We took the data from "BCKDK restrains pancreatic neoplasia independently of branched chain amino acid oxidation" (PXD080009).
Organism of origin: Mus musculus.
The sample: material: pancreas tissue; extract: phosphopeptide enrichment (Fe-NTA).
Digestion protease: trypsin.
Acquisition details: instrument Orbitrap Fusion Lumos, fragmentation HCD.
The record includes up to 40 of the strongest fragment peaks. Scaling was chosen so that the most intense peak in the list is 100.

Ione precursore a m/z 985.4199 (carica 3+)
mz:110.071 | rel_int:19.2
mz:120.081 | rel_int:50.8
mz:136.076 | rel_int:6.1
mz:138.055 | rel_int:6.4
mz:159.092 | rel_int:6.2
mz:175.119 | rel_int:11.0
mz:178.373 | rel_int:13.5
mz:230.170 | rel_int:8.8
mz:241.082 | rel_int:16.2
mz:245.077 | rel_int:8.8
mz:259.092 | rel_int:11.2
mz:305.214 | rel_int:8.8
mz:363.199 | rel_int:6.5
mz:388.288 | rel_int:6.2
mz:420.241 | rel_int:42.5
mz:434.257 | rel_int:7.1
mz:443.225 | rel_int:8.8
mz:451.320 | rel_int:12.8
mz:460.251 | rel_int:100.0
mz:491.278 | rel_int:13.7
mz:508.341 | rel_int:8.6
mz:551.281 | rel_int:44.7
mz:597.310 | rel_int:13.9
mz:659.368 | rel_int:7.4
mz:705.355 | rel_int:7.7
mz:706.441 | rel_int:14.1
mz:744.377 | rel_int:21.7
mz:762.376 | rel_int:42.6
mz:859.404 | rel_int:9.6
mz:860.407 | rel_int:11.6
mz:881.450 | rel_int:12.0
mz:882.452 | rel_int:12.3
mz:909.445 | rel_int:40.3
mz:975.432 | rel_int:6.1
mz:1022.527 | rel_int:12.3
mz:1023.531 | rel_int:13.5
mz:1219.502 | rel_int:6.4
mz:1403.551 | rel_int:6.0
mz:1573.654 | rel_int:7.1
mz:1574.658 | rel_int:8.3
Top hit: [TMTpro]-DMPGGFLFDGLS[Phospho]DDEDDFHPSTR, probability 0.99
Modified residues: a TMTpro tag on the N-terminus and phosphorylation on S12; Calculated mass: 2953.2438 Da; Mass error: -2.0 ppm; Protein match: Ubiquitin-like protein 7 (Ubl7, Q91W67); Neutral mass: 2953.238 Da; Residues whose order the peaks leave open: P3-G4, F8-D16, S21-T22
Annotation:
110.07 → Imm-H
120.08 → Imm-F
175.12 → y1
245.08 → internal DE
305.21 → whole tag
363.20 → y3
420.24 → b1
443.23 → y4-NH3
460.25 → y4
551.28 → b2
597.31 → y5
705.36 → b4
744.38 → y6
762.38 → b5
859.40 → y7
881.45 → a6
882.45 → a6 13C
909.45 → b6
1022.53 → b7
1023.53 → b7 13C